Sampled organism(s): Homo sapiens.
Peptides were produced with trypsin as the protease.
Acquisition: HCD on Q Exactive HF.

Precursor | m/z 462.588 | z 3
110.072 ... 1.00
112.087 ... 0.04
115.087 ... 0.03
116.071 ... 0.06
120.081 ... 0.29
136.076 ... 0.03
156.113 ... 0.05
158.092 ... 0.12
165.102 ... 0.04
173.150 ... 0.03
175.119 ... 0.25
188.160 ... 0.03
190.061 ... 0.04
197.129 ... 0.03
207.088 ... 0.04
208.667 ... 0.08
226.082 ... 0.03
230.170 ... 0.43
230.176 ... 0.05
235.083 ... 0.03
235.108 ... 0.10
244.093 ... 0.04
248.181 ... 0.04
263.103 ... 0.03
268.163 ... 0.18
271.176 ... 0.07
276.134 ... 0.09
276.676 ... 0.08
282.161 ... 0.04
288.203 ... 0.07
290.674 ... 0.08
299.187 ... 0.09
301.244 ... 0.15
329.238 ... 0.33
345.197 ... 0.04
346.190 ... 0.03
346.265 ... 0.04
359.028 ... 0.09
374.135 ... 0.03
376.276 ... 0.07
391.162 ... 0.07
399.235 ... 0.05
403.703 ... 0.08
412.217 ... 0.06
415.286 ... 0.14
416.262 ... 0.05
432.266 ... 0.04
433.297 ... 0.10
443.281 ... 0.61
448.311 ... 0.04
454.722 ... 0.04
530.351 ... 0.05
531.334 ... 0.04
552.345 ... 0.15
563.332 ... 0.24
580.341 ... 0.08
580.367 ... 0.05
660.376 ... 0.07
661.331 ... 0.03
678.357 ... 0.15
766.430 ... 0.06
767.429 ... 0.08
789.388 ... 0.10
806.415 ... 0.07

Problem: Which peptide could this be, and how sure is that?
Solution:
1) (tmt)-VNHQDFQLR: 99%

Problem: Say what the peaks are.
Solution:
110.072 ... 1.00 imm(H)
112.087 ... 0.04 imm(R-NH3)
115.087 ... 0.03 none
116.071 ... 0.06 none
120.081 ... 0.29 imm(F)
136.076 ... 0.03 none
156.113 ... 0.05 none
158.092 ... 0.12 y1-NH3
165.102 ... 0.04 none
173.150 ... 0.03 none
175.119 ... 0.25 y1
188.160 ... 0.03 none
190.061 ... 0.04 none
197.129 ... 0.03 none
207.088 ... 0.04 none
208.667 ... 0.08 none
226.082 ... 0.03 none
230.170 ... 0.43 whole tag
230.176 ... 0.05 none
235.083 ... 0.03 none
235.108 ... 0.10 internal DF-CO
244.093 ... 0.04 internal QD
248.181 ... 0.04 none
263.103 ... 0.03 internal DF
268.163 ... 0.18 none
271.176 ... 0.07 y2-NH3
276.134 ... 0.09 internal FQ
276.676 ... 0.08 none
282.161 ... 0.04 b3-NH3++
288.203 ... 0.07 y2
290.674 ... 0.08 b3++
299.187 ... 0.09 none
301.244 ... 0.15 a1
329.238 ... 0.33 b1
345.197 ... 0.04 none
346.190 ... 0.03 b4-NH3++
346.265 ... 0.04 none
359.028 ... 0.09 none
374.135 ... 0.03 none
376.276 ... 0.07 none
391.162 ... 0.07 internal QDF
399.235 ... 0.05 y3-NH3
403.703 ... 0.08 none
412.217 ... 0.06 b5++
415.286 ... 0.14 a2
416.262 ... 0.05 y3
432.266 ... 0.04 none
433.297 ... 0.10 none
443.281 ... 0.61 b2
448.311 ... 0.04 none
454.722 ... 0.04 none
530.351 ... 0.05 none
531.334 ... 0.04 none
552.345 ... 0.15 a3
563.332 ... 0.24 y4
580.341 ... 0.08 b3
580.367 ... 0.05 none
660.376 ... 0.07 none
661.331 ... 0.03 y5-NH3
678.357 ... 0.15 y5
766.430 ... 0.06 none
767.429 ... 0.08 none
789.388 ... 0.10 y6-NH3
806.415 ... 0.07 y6

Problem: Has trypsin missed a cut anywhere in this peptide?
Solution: Zero missed sites.

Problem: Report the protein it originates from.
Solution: Isoform 3 of Xaa-Pro aminopeptidase 1 (XPNPEP1, Q9NQW7-3), residues 12 to 20.

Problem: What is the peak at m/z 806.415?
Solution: m/z 806.415 is identified as y6, representing the last 6 residues (QDFQLR), charge 1+.